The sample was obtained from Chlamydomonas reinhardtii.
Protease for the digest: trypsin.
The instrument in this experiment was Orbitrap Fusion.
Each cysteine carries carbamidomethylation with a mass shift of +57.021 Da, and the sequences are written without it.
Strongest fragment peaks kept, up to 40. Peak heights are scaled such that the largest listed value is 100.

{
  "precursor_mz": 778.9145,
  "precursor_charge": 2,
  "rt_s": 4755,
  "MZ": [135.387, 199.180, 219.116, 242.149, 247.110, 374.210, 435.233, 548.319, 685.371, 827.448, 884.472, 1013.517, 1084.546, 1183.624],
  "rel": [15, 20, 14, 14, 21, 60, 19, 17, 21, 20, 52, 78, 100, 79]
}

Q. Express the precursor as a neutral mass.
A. Computed: 1555.814 Da. Method: (m/z − 1.00728) × 2.

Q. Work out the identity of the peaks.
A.
199.180,a2
219.116,int(M[Oxidation]V-CO)
247.110,int(M[Oxidation]V)
374.210,b3
435.233,y3
548.319,y4
685.371,y5
827.448,y7
884.472,y8
1013.517,y9
1084.546,y10
1183.624,y11

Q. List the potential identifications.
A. LLM[Oxidation]VAEGAAHIYPR
Estimated probability: 0.99
Not ruled out: -

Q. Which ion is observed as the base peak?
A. Peak m/z 1084.546 -> y10: the last 10 residues (AEGAAHIYPR), charge 1+.